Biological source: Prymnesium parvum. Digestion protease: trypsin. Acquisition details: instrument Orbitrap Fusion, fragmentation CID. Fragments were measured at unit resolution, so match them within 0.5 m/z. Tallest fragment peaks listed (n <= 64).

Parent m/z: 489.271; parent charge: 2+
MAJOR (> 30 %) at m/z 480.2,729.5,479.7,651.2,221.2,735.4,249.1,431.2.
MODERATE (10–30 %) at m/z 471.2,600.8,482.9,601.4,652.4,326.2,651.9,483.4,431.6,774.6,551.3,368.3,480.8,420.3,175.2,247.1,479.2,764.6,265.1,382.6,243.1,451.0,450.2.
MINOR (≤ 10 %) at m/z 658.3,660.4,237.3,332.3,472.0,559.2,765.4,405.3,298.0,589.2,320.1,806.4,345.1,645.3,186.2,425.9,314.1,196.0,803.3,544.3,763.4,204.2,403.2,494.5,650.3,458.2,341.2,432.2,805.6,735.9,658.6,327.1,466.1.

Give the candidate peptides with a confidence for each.
TFANIVQGK
Estimated confidence: 0.99
Other possibilities: none

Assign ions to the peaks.
480.2 [parent-18^2]; 729.5 [y7]; 221.2 [a2]; 249.1 [b2]; 431.2 [y4]; 774.6 [b7]; 658.3 [y6]; 332.3 [y3]; 320.1 [b3]; 186.2 [y2-18]; 314.1 [y3-18]; 544.3 [y5]; 204.2 [y2]

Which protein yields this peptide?
cGMP-dependent protein kinase (AB1Y20_009593, A0AB34K668), residues 1064 to 1072.